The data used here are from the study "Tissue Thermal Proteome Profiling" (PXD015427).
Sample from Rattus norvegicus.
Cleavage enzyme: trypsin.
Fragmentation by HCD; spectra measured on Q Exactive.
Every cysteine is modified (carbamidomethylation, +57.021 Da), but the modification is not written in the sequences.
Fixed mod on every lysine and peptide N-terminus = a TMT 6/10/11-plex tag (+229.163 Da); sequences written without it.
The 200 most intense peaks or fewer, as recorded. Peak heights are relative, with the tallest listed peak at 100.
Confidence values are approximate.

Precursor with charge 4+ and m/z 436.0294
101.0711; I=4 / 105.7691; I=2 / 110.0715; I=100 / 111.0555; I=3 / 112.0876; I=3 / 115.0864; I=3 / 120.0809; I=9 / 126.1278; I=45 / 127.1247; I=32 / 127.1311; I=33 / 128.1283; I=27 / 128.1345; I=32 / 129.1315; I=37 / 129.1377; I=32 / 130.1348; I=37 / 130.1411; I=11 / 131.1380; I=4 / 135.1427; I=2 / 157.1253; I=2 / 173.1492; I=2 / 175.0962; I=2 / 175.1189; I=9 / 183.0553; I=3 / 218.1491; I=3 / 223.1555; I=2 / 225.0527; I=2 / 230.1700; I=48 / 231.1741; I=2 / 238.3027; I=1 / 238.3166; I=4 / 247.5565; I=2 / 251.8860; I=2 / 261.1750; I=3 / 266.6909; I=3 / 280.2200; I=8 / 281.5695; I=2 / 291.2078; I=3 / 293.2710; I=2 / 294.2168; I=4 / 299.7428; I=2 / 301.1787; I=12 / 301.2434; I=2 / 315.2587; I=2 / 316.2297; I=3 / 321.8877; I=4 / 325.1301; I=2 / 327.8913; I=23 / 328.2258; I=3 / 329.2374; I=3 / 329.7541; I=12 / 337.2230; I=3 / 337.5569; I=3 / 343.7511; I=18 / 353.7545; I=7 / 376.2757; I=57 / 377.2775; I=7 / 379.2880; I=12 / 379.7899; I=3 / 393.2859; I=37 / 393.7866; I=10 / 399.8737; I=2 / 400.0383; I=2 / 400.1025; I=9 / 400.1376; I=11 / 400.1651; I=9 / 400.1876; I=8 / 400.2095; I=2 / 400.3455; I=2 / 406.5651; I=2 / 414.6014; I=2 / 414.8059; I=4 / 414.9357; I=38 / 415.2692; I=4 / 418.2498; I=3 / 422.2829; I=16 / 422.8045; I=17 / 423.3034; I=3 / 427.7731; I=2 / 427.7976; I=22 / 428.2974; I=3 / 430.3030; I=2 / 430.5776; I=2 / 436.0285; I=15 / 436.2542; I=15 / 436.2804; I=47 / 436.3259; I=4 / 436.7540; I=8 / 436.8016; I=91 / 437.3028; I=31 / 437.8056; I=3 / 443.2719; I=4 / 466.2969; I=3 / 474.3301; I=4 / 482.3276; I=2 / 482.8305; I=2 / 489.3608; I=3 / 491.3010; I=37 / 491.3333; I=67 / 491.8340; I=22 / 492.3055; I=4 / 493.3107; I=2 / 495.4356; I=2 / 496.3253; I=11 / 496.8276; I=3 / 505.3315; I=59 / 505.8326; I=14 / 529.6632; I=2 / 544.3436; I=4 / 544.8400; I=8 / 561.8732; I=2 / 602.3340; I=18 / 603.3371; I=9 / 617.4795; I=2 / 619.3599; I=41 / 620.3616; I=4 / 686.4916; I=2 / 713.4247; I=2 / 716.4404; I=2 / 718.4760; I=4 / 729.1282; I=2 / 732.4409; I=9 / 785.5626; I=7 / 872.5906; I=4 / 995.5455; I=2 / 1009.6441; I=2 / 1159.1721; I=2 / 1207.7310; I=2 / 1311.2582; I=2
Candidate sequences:
1. KVVSHLQDK	0.99
Modifications: only the fixed ones | Chemical formula: C70[13C]12H140N17[15N]3O20 | Matched intensity: 57% | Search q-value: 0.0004
Matched peaks: 101.0711 (imm. Q); 110.0715 (imm. H); 126.1278 (reporter ion); 127.1247 (reporter ion); 127.1311 (reporter ion); 128.1283 (reporter ion); 128.1345 (reporter ion); 129.1315 (reporter ion); 129.1377 (reporter ion); 130.1348 (reporter ion); 130.1411 (reporter ion); 131.1380 (reporter ion); 230.1700 (intact tag); 231.1741 (intact tag isotope); 294.2168 (b1^2+); 301.1787 (y3-H2O^2+); 337.2230 (b5^3+); 337.5569 (b5^3+ isotope); 343.7511 (b2^2+); 376.2757 (y1); 377.2775 (y1 isotope); 393.2859 (b3^2+); 393.7866 (b3^2+ isotope); 427.7976 (b4-H2O^2+); 428.2974 (b4-H2O^2+ isotope); 436.0285 (p^4+); 491.3010 (y2); 492.3055 (y2 isotope); 493.3107 (y2 2nd isotope); 496.3253 (b5-H2O^2+); 496.8276 (b5-H2O^2+ isotope); 505.3315 (b5^2+); 505.8326 (b5^2+ isotope); 561.8732 (b6^2+); 602.3340 (y3-NH3); 603.3371 (y3-NH3 isotope); 619.3599 (y3); 620.3616 (y3 isotope); 686.4916 (b2); 732.4409 (y4); 785.5626 (b3); 872.5906 (b4); 1009.6441 (b5)